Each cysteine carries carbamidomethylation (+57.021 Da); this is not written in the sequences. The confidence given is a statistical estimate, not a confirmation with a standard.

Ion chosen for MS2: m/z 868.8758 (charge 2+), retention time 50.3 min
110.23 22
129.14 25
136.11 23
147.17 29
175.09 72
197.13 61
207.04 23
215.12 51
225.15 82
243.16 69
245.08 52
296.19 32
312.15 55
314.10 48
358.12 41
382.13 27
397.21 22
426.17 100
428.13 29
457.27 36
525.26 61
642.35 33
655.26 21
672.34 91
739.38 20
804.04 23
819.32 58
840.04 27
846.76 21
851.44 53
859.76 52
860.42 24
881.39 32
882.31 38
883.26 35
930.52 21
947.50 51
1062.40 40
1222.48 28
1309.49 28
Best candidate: [Acetyl]-EAANSCDQFFVNHR - medium
Ion assignments: 426.17 is y3; 672.34 is y5; 225.15 is b2-H2O; 175.09 is y1; 243.16 is b2; 525.26 is y4; 819.32 is y6; 312.15 is y2; 859.76 is p-H2O++; 215.12 is a2; 947.50 is y7; 314.10 is b3; 1062.40 is y8; 296.19 is b3-H2O; 428.13 is b4; 1309.49 is y10; 1222.48 is y9; 110.23 is H immonium; 930.52 is y7-NH3; 655.26 is y5-NH3 or y10++

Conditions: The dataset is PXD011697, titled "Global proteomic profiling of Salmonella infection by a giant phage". This sample is of Salmonella phage SPN3US origin. Experimental condition: material: cells; medium: M9CA medium with glucose. The digesting enzyme was trypsin. Acquisition instrument: Orbitrap Fusion Lumos. Expect fragment mass errors of up to 0.5 m/z.